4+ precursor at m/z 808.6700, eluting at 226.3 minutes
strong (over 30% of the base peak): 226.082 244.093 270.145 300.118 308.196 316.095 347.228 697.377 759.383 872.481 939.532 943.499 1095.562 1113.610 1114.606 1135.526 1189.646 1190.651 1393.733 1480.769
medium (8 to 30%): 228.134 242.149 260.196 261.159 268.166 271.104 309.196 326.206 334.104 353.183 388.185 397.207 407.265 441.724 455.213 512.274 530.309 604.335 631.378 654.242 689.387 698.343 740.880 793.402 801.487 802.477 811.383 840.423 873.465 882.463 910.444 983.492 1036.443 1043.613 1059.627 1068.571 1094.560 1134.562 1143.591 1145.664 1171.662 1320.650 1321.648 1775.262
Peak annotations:
260.196 → y2
347.228 → y3
689.387 → y6
802.477 → y7
939.532 → y8
1068.571 → y9
1393.733 → y12
697.377 → y12^2
1480.769 → y13
740.880 → y13^2
840.423 → y15^2
244.093 → b2
226.082 → b2-18
1036.443 → b9-18
1135.526 → b10-18
910.444 → b17-18^2
300.118 → internal PDS
388.185 → internal TAQS
455.213 → internal PDIE
Top candidate: ENPDSFLNHVLALTAQSPDIEHLNEVSLK as its M+1 isotope
How sure: very likely, 90%
Other possibilities: -
Monoisotopic mass: 3229.6255 Da | Share of listed intensity explained: 40% | Taxon: Homo sapiens | Order not fixed by the main ion series: E1-N2, P3-T14, A15-Q16, P18-I20, N24-V26, L28-K29

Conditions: The specimen is from Homo sapiens. Conditions of this sample: material: colon mucosa biopsy (sigmoid); clinical group: healthy control; method: nanoLC C18, Q Exactive Plus, positive DDA, label-free. Digestion protease: trypsin. Fragmentation was carried out by HCD.